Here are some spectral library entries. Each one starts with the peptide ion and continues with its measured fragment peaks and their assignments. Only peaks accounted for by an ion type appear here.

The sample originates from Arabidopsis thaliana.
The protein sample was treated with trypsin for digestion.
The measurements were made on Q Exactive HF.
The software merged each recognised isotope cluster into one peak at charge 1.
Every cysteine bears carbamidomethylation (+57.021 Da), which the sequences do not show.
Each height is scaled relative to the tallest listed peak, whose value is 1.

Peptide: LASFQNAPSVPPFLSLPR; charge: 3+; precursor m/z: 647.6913
926.55=1.00 y8;829.49=0.35 y7;585.37=0.06 y5;472.29=0.04 y4;
898.44=0.04 b9-18;732.36=0.04 b7;715.34=0.03 b7-17;732.44=0.03 y6;
1015.52=0.02 b10;661.33=0.02 b6;245.13=0.02 internal PF;217.13=0.02 internal PF-28;
997.52=0.02 b10-18;644.31=0.02 b6-17;175.12=0.01 y1;916.45=0.01 b9;
185.13=0.01 b2;714.35=0.01 b7-18;272.17=0.01 y2;255.15=0.01 y2-17;
1209.69=0.01 y11
How sure: 99%

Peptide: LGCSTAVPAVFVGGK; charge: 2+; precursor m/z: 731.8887
774.45=1.00 y8;1462.77=0.37 prec;873.52=0.25 y9;944.56=0.24 y10;
133.04=0.22 imm. C(cam);331.14=0.21 b3;1132.64=0.19 y12;1045.60=0.17 y11;
507.29=0.16 y5;261.16=0.12 y3;360.22=0.10 y4;1027.60=0.10 y11-18;
415.23=0.09 internal PAVF;303.15=0.07 a3;129.10=0.06 y1-18;171.11=0.06 b2;
268.17=0.06 internal AVP;572.25=0.05 b6-18;689.33=0.04 b7;606.36=0.04 y6;
218.06=0.04 internal GC;590.26=0.04 b6;173.09=0.04 internal TA;147.11=0.04 y1;
420.16=0.03 internal CSTA;120.08=0.03 imm. F;671.31=0.03 b7-18;677.39=0.03 y7
How sure: 99%

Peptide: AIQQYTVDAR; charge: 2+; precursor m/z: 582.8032
157.13=1.00 a2;246.16=0.82 y2;962.47=0.80 y8-18;852.42=0.69 y7;
724.36=0.68 y6;86.10=0.55 imm. L/I;561.30=0.54 y5;101.07=0.44 imm. Q;
980.48=0.44 y8;185.13=0.41 b2;361.18=0.25 y3;257.12=0.21 internal QQ;
313.19=0.21 b3;460.25=0.21 y4;175.12=0.19 y1;136.08=0.18 imm. Y;
835.39=0.12 y7-17;84.05=0.11 imm. Q-17;441.24=0.06 b4;834.41=0.06 y7-18;
242.15=0.06 internal IQ;490.74=0.05 y8(2+)
How sure: 99%